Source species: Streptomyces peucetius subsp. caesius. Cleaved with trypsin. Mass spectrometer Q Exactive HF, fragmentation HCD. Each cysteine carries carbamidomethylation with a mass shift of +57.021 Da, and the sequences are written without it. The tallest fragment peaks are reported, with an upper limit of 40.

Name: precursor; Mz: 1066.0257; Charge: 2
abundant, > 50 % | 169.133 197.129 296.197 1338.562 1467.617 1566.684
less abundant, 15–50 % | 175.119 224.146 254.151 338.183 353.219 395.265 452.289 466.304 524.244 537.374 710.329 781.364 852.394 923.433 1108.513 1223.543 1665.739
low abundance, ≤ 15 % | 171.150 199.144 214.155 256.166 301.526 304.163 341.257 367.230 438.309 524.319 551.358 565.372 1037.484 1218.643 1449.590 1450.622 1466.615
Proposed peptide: VGLPVVVEN[+0.9840]DANAAAWGEYR, almost certain
PTMs: deamidation on N9 | Molecular formula: C95H143N25O31 | Calculated mass: 2130.0382 Da | Share of listed intensity explained: 81% | Observed mass: 2130.037 Da
Labelled peaks:
175.119: y1
338.183: y2
524.244: y4
710.329: y5
781.364: y6
852.394: y7
923.433: y8
1037.484: y9
1108.513: y10
1223.543: y11
1338.562: y12
1467.617: y13
1566.684: y14
1665.739: y15
367.230: b4
466.304: b5
565.372: b6
1449.590: y13-H2O
438.309: a5
537.374: a6
169.133: internal PV-CO
171.150: internal VV-CO
197.129: internal PV
199.144: internal VV
296.197: internal PVV
395.265: internal PVVV